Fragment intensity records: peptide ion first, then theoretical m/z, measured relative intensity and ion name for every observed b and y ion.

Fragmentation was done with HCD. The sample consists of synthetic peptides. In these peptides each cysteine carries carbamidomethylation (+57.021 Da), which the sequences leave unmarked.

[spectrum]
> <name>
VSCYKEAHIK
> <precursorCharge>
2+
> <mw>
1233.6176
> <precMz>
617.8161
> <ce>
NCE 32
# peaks
(147.113, 46.6) <y(1)>
(187.108, 21.6) <b(2)>
(260.197, 42.7) <y(2)>
(347.138, 10.4) <b(3)>
(397.256, 15.3) <y(3)>
(468.293, 18.3) <y(4)>
(488.221, 53.0) <b(8)++>
(524.766, 61.7) <y(8)++>
(544.763, 23.0) <b(9)++>
(568.282, 100.0) <y(9)++>
(597.336, 26.9) <y(5)>
(725.430, 32.9) <y(6)>
(767.339, 13.2) <b(6)>
(838.376, 16.0) <b(7)>
(888.494, 38.3) <y(7)>
(975.435, 47.9) <b(8)>
(1048.524, 18.0) <y(8)>
(1088.519, 14.3) <b(9)>
(1135.556, 12.1) <y(9)>

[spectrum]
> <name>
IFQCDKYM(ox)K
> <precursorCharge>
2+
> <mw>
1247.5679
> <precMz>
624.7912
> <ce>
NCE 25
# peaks
(147.113, 11.0) <y(1)>
(261.160, 33.8) <b(2)>
(294.148, 8.8) <y(2)>
(389.218, 16.3) <b(3)>
(430.686, 0.8) <y(6)++>
(457.212, 9.9) <y(3)>
(494.715, 53.1) <y(7)++>
(549.249, 3.1) <b(4)>
(551.738, 3.3) <b(8)++>
(568.249, 100.0) <y(8)++>
(585.307, 15.7) <y(4)>
(664.276, 9.3) <b(5)>
(700.333, 10.5) <y(5)>
(792.371, 3.5) <b(6)>
(860.364, 44.3) <y(6)>
(955.434, 7.3) <b(7)>
(988.423, 49.4) <y(7)>
(1102.470, 10.2) <b(8)>
(1135.491, 8.2) <y(8)>

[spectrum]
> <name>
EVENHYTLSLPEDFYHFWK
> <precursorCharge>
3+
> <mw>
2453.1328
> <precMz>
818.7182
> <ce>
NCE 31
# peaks
(147.113, 22.7) <y(1)>
(229.118, 6.3) <b(2)>
(333.192, 26.4) <y(2)>
(437.190, 3.6) <b(7)++>
(480.261, 25.9) <y(3)>
(493.733, 2.9) <b(8)++>
(521.743, 3.8) <y(7)++>
(609.263, 20.3) <b(5)>
(617.319, 36.6) <y(4)>
(634.790, 100.0) <y(9)++>
(691.332, 6.3) <y(10)++>
(772.326, 31.7) <b(6)>
(780.383, 21.0) <y(5)>
(873.374, 31.8) <b(7)>
(927.451, 24.9) <y(6)>
(986.458, 24.7) <b(8)>
(1042.478, 37.8) <y(7)>
(1073.490, 38.4) <b(9)>
(1171.521, 33.3) <y(8)>
(1186.574, 9.8) <b(10)>
(1268.573, 99.4) <y(9)>
(1381.658, 3.5) <y(10)>
(1468.690, 4.6) <y(11)>

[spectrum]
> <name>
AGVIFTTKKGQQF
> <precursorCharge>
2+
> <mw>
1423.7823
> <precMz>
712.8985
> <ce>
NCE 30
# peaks
(129.066, 1.0) <b(2)>
(166.086, 5.9) <y(1)>
(228.134, 100.0) <b(3)>
(294.145, 12.5) <y(2)>
(341.218, 35.7) <b(4)>
(422.203, 1.4) <y(3)>
(469.259, 9.4) <y(8)++>
(479.225, 1.4) <y(4)>
(488.287, 9.1) <b(5)>
(542.793, 35.4) <y(9)++>
(566.330, 12.5) <b(11)++>
(589.334, 4.6) <b(6)>
(599.335, 47.8) <y(10)++>
(607.320, 21.2) <y(5)>
(630.359, 9.9) <b(12)++>
(648.869, 10.3) <y(11)++>
(677.380, 6.6) <y(12)++>
(690.382, 6.3) <b(7)>
(735.415, 14.7) <y(6)>
(836.462, 28.3) <y(7)>
(937.510, 53.3) <y(8)>
(946.572, 4.2) <b(9)>
(1003.594, 3.2) <b(10)>
(1084.579, 66.9) <y(9)>
(1131.652, 10.9) <b(11)>
(1197.663, 11.5) <y(10)>

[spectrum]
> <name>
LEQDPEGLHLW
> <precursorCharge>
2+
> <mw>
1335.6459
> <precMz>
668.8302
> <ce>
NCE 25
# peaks
(205.097, 44.8) <y(1)>
(243.134, 47.4) <b(2)>
(318.181, 10.2) <y(2)>
(371.193, 13.6) <b(3)>
(426.224, 20.6) <y(7)++>
(455.240, 19.0) <y(3)>
(486.219, 32.6) <b(4)>
(510.243, 4.2) <b(9)++>
(547.767, 34.4) <y(9)++>
(566.785, 8.6) <b(10)++>
(612.288, 9.3) <y(10)++>
(625.346, 17.3) <y(5)>
(712.315, 4.2) <b(6)>
(754.388, 3.8) <y(6)>
(851.441, 100.0) <y(7)>
(882.420, 5.9) <b(8)>
(966.468, 44.2) <y(8)>
(1019.479, 12.6) <b(9)>
(1094.526, 44.6) <y(9)>
(1132.563, 19.9) <b(10)>
(1223.569, 7.7) <y(10)>

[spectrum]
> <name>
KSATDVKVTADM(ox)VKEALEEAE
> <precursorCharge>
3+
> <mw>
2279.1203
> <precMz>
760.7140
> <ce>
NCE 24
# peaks
(148.060, 100.0) <y(1)>
(216.134, 5.7) <b(2)>
(219.098, 89.1) <y(2)>
(348.140, 18.8) <y(3)>
(477.183, 11.8) <y(4)>
(503.246, 14.8) <b(5)>
(558.798, 21.3) <b(11)++>
(590.267, 5.5) <y(5)>
(602.314, 13.8) <b(6)>
(632.316, 6.5) <b(12)++>
(681.850, 20.4) <b(13)++>
(730.409, 9.1) <b(7)>
(745.898, 9.5) <b(14)++>
(810.419, 12.1) <b(15)++>
(829.478, 10.1) <b(8)>
(845.938, 33.2) <b(16)++>
(889.448, 13.6) <y(16)++>
(902.480, 36.0) <b(17)++>
(918.441, 9.2) <y(8)>
(967.001, 63.6) <b(18)++>
(1017.510, 10.2) <y(9)>
(1031.522, 66.4) <b(19)++>
(1067.041, 66.7) <b(20)++>
(1076.520, 33.1) <y(20)++>

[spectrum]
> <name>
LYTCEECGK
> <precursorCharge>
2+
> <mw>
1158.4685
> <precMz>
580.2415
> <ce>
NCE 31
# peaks
(147.113, 7.2) <y(1)>
(204.134, 4.3) <y(2)>
(277.155, 21.0) <b(2)>
(364.165, 11.3) <y(3)>
(378.202, 3.6) <b(3)>
(391.644, 3.7) <y(6)++>
(442.168, 14.8) <y(7)++>
(493.208, 14.4) <y(4)>
(523.700, 6.5) <y(8)++>
(622.250, 15.9) <y(5)>
(782.281, 28.5) <y(6)>
(883.328, 100.0) <y(7)>
(1046.392, 16.7) <y(8)>

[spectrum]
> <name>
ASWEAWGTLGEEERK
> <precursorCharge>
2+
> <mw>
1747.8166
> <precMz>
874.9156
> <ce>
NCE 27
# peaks
(147.113, 1.7) <y(1)>
(159.076, 1.2) <b(2)>
(303.214, 8.6) <y(2)>
(345.156, 6.8) <b(3)>
(432.257, 7.8) <y(3)>
(474.198, 19.7) <b(4)>
(545.235, 23.2) <b(5)>
(561.299, 8.9) <y(4)>
(602.801, 5.8) <y(10)++>
(638.320, 15.7) <y(11)++>
(690.342, 6.1) <y(5)>
(702.841, 16.0) <y(12)++>
(731.315, 11.8) <b(6)>
(747.363, 34.2) <y(6)>
(788.336, 5.6) <b(7)>
(795.881, 29.1) <y(13)++>
(801.863, 2.0) <b(14)++>
(839.397, 13.2) <y(14)++>
(860.447, 19.6) <y(7)>
(889.384, 2.4) <b(8)>
(961.495, 19.4) <y(8)>
(1018.516, 100.0) <y(9)>
(1204.596, 56.5) <y(10)>
(1275.633, 27.4) <y(11)>
(1404.675, 6.5) <y(12)>

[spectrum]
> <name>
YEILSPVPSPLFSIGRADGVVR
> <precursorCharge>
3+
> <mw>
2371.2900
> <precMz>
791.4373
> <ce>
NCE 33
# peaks
(175.119, 6.3) <y(1)>
(274.187, 0.7) <y(2)>
(293.113, 68.5) <b(2)>
(406.197, 24.5) <b(3)>
(430.277, 20.3) <y(4)>
(515.294, 0.6) <y(10)++>
(519.281, 2.5) <b(4)>
(545.304, 1.0) <y(5)>
(588.828, 0.4) <y(11)++>
(606.313, 2.4) <b(5)>
(616.341, 0.9) <y(6)>
(693.896, 3.6) <y(13)++>
(737.412, 1.6) <y(14)++>
(785.939, 45.6) <y(15)++>
(835.473, 4.7) <y(16)++>
(883.999, 100.0) <y(17)++>
(927.515, 58.7) <y(18)++>
(984.057, 26.6) <y(19)++>
(1040.599, 6.6) <y(20)++>
(1570.870, 0.6) <y(15)>